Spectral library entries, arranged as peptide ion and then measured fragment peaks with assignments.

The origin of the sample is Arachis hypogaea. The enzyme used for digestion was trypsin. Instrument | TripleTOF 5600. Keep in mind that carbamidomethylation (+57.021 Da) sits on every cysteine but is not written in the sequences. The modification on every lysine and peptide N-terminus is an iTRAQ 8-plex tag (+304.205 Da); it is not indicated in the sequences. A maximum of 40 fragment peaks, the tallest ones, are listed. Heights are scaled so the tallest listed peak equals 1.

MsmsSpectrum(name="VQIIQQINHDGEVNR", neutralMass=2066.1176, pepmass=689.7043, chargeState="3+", productMz=[101.072, 110.073, 136.077, 141.100, 143.101, 145.107, 147.111, 159.099, 175.122, 183.147, 201.181, 201.190, 203.180, 219.193, 221.195, 272.135, 305.204, 305.218, 323.223, 404.261, 404.279, 418.298, 451.317, 519.327, 532.329, 532.347, 548.371, 574.288, 574.313, 583.301, 605.358, 633.353, 645.403, 645.433, 758.494, 758.521, 826.404, 940.427, 1053.500, 1377.712], i=[0.219, 0.439, 0.371, 0.237, 0.320, 0.253, 0.403, 0.472, 0.492, 0.252, 0.490, 0.389, 0.256, 0.574, 0.319, 0.210, 0.223, 0.202, 0.206, 0.320, 0.779, 0.268, 0.355, 0.270, 1.000, 0.443, 0.236, 0.521, 0.371, 0.292, 0.235, 0.460, 0.490, 0.471, 0.337, 0.320, 0.336, 0.237, 0.305, 0.252], ann=["immonium Q", "immonium H", "", "", "", "", "", "", "y1", "", "", "", "", "", "", "y2-NH3", "", "whole tag", "", "", "b1", "", "", "", "", "b2", "", "y5", "", "", "", "", "", "b3", "", "b4", "", "y8", "y9", ""])
P(correct): 0.99